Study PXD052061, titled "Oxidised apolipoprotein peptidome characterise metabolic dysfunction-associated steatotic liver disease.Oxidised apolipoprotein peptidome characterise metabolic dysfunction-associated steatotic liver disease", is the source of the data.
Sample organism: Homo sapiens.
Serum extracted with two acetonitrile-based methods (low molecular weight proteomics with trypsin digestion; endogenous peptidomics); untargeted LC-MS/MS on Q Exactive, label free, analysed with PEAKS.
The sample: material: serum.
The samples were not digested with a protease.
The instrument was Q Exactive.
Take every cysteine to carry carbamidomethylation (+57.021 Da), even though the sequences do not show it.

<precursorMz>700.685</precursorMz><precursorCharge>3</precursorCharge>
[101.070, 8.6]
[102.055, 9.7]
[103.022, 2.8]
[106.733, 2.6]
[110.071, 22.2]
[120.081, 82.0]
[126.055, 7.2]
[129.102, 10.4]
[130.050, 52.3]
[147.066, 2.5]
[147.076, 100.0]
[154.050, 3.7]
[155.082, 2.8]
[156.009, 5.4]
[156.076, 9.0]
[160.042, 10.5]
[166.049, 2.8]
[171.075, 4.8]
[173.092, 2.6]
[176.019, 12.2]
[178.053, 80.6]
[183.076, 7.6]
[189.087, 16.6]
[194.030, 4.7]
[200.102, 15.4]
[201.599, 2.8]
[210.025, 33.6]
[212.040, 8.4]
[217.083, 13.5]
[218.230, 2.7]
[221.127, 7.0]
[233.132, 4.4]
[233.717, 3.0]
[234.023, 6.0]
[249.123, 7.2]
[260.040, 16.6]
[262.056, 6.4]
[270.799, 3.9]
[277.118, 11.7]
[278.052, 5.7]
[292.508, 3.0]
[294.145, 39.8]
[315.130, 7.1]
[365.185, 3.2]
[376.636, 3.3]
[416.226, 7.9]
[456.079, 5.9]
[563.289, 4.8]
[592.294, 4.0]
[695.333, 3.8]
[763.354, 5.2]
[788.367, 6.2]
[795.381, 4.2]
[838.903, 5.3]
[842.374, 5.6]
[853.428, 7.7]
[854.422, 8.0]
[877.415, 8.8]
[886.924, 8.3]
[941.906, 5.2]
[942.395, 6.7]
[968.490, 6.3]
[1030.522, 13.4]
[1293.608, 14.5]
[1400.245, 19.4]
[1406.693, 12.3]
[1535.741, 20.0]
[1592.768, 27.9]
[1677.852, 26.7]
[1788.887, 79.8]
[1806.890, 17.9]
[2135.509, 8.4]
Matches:
1. AQDTQEKLNHQLEGLTFQ - 99%
Theoretical neutral mass: 2099.0283 Da
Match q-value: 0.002
Neutral mass: 2099.033 Da
Fragment assignments:
147.076 y1
120.081 imm(F)
1788.887 b16-H2O
130.050 y1-NH3
294.145 y2
1592.768 b14
110.071 imm(H)
1535.741 b13
1806.890 b16
189.087 internal DT-CO
200.102 b2
1293.608 b11
217.083 internal DT
1406.693 b12
277.118 y2-NH3
102.055 imm(E)
101.070 imm(Q)
853.428 b15 2+
183.076 b2-NH3
249.123 internal TF
315.130 b3
221.127 internal TF-CO
788.367 b14-NH3 2+
695.333 b12-NH3 2+